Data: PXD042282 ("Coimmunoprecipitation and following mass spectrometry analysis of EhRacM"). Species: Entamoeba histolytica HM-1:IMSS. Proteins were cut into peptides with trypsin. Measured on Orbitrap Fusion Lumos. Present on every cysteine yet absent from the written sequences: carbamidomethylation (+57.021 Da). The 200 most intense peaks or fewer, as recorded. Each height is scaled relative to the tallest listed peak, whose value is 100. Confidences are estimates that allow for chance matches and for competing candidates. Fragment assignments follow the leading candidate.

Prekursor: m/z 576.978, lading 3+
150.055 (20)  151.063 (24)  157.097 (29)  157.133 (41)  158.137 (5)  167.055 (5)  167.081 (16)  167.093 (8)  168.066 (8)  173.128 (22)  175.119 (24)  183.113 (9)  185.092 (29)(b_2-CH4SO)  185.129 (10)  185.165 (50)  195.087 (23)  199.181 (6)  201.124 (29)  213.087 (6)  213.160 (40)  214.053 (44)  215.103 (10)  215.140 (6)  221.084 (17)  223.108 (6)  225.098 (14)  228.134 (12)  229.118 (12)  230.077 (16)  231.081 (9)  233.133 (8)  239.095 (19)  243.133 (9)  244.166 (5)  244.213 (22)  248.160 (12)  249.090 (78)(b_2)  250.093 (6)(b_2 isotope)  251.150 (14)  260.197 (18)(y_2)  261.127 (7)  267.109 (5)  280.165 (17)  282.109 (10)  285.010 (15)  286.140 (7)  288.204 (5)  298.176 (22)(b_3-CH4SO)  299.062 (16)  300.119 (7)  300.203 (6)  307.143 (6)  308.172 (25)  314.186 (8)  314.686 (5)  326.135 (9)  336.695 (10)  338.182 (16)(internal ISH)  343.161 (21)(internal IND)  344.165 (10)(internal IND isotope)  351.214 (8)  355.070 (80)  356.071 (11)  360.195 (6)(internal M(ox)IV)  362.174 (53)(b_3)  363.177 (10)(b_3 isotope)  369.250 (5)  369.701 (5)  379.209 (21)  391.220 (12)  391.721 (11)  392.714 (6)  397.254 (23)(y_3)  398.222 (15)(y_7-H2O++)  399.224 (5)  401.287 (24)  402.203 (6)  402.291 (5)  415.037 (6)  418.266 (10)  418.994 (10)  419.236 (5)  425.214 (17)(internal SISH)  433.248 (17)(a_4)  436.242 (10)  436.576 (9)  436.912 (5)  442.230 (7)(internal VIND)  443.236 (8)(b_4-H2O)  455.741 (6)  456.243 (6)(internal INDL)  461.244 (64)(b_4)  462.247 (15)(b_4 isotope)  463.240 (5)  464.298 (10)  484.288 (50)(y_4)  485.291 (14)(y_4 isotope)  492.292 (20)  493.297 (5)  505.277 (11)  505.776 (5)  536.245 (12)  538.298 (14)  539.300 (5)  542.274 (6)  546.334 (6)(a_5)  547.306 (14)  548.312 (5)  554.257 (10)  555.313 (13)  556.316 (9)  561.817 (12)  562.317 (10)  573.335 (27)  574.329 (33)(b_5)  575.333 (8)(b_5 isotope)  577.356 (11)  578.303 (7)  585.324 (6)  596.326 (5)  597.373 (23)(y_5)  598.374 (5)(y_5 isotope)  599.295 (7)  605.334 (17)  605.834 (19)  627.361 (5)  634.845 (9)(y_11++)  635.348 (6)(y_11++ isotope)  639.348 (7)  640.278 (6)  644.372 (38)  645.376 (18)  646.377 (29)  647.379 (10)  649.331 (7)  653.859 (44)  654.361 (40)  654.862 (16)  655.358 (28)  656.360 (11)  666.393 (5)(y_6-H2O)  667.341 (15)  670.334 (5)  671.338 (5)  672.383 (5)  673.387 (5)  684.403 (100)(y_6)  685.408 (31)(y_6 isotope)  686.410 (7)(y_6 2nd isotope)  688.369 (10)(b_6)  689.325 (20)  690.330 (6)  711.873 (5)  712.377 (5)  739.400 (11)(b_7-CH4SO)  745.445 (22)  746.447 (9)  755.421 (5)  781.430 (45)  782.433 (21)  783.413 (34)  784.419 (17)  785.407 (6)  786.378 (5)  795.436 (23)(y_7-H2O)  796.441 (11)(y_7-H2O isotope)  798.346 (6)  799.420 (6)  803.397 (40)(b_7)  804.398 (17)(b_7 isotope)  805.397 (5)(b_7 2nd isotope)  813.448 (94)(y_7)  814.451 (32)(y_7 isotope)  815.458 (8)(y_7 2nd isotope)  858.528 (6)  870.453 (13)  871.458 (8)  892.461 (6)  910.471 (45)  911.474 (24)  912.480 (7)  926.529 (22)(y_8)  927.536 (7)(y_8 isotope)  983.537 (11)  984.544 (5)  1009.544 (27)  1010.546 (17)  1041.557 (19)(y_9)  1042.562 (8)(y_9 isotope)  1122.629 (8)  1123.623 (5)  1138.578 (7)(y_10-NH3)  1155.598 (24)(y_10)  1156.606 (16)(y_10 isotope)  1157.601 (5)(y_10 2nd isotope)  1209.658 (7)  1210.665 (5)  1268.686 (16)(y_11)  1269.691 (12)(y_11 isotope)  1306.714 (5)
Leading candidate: TM(ox)IVINDLESISHLK
Estimated confidence: near certain
Mods: oxidation on M2
Formula: C75H129N19O25S
Theoretical neutral mass: 1727.9128 Da
Intensity explained: 36%
Bond coverage: 12 of 14
Protein: BRO1 domain-containing protein (EHI_165220, C4M203)
Location: 272-286
Taxon: Entamoeba histolytica
Observed mass: 1727.912 Da
Order not fixed by the main ion series: T1-M2, L14-K15
Another precursor seems to contribute: LKEDVVDALVVEGITK, 3+, precursor 576.67. Ions: 248.160 -> y_2, 418.266 -> y_4, 547.306 -> y_5, 585.324 -> b_5, 646.377 -> y_6, 745.445 -> y_7, 799.420 -> b_7, 858.528 -> y_8, 870.453 -> b_8, 983.537 -> b_9